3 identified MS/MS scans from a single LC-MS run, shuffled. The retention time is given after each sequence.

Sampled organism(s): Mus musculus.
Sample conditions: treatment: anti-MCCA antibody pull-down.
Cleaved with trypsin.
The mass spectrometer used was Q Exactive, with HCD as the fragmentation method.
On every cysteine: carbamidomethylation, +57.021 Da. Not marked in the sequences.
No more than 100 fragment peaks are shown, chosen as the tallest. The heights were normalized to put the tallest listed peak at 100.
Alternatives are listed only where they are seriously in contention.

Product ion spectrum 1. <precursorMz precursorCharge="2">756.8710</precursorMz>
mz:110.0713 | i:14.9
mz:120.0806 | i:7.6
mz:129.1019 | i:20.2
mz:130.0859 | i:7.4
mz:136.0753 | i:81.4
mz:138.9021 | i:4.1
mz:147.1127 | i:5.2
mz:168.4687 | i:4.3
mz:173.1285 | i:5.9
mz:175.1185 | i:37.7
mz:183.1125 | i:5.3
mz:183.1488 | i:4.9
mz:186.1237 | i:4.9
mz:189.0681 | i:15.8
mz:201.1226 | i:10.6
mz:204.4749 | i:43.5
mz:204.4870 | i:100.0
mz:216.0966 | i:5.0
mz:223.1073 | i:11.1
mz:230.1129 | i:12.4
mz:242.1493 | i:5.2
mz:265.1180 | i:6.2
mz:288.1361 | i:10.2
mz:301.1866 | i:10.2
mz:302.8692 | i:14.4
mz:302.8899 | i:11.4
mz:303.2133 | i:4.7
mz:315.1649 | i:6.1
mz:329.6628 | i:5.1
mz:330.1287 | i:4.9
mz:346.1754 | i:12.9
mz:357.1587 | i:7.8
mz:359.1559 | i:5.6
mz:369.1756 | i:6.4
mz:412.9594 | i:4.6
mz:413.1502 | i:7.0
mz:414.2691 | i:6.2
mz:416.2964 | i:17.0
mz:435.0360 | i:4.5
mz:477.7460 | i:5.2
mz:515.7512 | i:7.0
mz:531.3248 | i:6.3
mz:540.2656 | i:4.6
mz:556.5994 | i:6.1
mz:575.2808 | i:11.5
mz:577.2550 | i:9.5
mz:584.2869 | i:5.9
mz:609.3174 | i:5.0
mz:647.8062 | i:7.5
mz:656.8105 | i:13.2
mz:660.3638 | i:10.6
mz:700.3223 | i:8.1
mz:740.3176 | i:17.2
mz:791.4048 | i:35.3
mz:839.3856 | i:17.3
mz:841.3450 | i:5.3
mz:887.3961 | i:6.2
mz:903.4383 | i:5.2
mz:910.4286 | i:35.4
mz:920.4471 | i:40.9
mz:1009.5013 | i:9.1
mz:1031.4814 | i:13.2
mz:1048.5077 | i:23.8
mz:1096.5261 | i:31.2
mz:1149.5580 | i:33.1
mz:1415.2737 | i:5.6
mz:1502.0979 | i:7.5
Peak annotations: imm. Y = 136.0753 | y7 = 920.4471 | y1 = 175.1185 | y6 = 791.4048 | y9 = 1149.5580 | y8 = 1048.5077 | y3 = 416.2964 | y8-NH3 = 1031.4814 | y10(2+) = 656.8105 | b3-H2O = 346.1754 | int TQ = 230.1129 | y9(2+) = 575.2808 | y5 = 660.3638 | b2 = 201.1226 | y11(2+) = 700.3223 | y10-H2O(2+) = 647.8062 | y8-H2O(2+) = 515.7512 | y4 = 531.3248 | int YT = 265.1180 | a2 = 173.1285 | int TQQ[Deamidated] = 359.1559 | b2-H2O = 183.1125 | y2 = 303.2133
What it could be:
  LSYTQQ[Deamidated]MEDLKR - very high
RT (min): 19.6

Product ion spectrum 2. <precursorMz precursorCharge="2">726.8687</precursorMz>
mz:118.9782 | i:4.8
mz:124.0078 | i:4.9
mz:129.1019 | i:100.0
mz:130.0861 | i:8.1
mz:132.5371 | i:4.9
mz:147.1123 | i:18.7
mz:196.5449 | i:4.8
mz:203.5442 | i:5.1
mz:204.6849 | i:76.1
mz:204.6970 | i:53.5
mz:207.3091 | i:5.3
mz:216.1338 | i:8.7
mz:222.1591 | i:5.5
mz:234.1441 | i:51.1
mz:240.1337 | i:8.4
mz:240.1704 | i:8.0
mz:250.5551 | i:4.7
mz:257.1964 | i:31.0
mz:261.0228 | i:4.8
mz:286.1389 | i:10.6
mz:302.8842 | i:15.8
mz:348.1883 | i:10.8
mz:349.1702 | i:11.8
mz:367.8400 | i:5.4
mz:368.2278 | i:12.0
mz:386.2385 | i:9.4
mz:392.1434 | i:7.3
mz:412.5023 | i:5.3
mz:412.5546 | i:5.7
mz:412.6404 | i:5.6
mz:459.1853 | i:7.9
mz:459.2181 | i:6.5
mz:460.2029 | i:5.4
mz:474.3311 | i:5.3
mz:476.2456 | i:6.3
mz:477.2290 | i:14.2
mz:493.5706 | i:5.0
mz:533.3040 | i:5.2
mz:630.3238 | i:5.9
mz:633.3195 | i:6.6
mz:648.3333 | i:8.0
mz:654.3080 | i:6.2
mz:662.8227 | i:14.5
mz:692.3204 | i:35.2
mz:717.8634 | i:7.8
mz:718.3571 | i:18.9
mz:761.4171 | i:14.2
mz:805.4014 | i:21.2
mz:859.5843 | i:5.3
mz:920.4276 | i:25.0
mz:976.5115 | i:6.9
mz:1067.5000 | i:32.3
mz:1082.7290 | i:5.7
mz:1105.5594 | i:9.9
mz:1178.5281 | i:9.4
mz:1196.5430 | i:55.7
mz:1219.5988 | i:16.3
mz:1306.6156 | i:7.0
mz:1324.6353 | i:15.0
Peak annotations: y1-H2O = 129.1019 | y10 = 1196.5430 | y2 = 234.1441 | y6 = 692.3204 | y9 = 1067.5000 | b2 = 257.1964 | y8 = 920.4276 | y7 = 805.4014 | p-NH3(2+) = 718.3571 | y1 = 147.1123 | b10 = 1219.5988 | y11 = 1324.6353 | y11(2+) = 662.8227 | y4 = 477.2290 | b6 = 761.4171 | b3-H2O = 368.2278 | y3 = 349.1702 | b3 = 386.2385 | y10-H2O = 1178.5281 | y2-H2O = 216.1338 | y1-NH3 = 130.0861 | b5 = 648.3333 | b2-NH3 = 240.1704 | int SQQN[Deamidated] = 459.1853 | p-H2O(2+) = 717.8634 | int EFD = 392.1434 | b11 = 1306.6156 | b8 = 976.5115 | y4-H2O = 459.2181 | y11-NH3(2+) = 654.3080 | b5-H2O = 630.3238 | y4-NH3 = 460.2029 | b4 = 533.3040
What it could be:
  KKEFDISQQN[Deamidated]SK - high
  KKEFDISQQ[Deamidated]NSK - very low
RT (min): 8.2

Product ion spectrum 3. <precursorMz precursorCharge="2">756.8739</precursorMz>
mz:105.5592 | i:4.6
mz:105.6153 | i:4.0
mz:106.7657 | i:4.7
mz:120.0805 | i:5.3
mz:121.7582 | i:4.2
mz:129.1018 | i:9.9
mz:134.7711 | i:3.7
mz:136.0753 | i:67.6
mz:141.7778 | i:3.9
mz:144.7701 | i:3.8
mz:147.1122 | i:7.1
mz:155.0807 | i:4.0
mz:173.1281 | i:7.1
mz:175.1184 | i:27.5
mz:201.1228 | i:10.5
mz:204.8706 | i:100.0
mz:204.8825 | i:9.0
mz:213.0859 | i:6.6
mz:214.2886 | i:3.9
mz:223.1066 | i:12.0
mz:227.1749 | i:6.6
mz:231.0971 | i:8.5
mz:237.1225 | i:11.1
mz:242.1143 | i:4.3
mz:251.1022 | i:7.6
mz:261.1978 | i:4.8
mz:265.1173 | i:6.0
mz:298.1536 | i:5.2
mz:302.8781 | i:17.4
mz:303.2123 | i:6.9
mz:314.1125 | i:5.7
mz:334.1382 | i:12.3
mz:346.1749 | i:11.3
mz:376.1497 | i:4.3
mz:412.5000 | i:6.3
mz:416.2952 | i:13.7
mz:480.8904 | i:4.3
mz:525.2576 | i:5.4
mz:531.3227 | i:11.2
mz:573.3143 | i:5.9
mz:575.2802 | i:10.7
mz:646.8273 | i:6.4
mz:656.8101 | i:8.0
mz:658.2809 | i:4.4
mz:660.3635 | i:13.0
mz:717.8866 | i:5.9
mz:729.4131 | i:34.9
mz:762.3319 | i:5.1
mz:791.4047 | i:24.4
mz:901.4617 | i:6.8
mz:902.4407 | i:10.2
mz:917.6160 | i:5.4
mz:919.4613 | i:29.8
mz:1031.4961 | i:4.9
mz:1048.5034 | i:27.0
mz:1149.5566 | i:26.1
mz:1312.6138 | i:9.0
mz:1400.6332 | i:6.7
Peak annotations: imm. Y = 136.0753 | y7 = 919.4613 | y1 = 175.1184 | y8 = 1048.5034 | y9 = 1149.5566 | y6 = 791.4047 | y3 = 416.2952 | y5 = 660.3635 | int SY-CO = 223.1066 | b3-H2O = 346.1749 | y4 = 531.3227 | int YT-CO = 237.1225 | y9(2+) = 575.2802 | b2 = 201.1228 | y7-NH3 = 902.4407 | y10 = 1312.6138 | int TQ[Deamidated] = 231.0971 | y10(2+) = 656.8101 | int SY = 251.1022 | a2 = 173.1281 | y2 = 303.2123 | int TQ[Deamidated]-H2O = 213.0859 | int YT = 265.1173
What it could be:
  LSYTQ[Deamidated]QMEDLKR - very high
RT (min): 17.7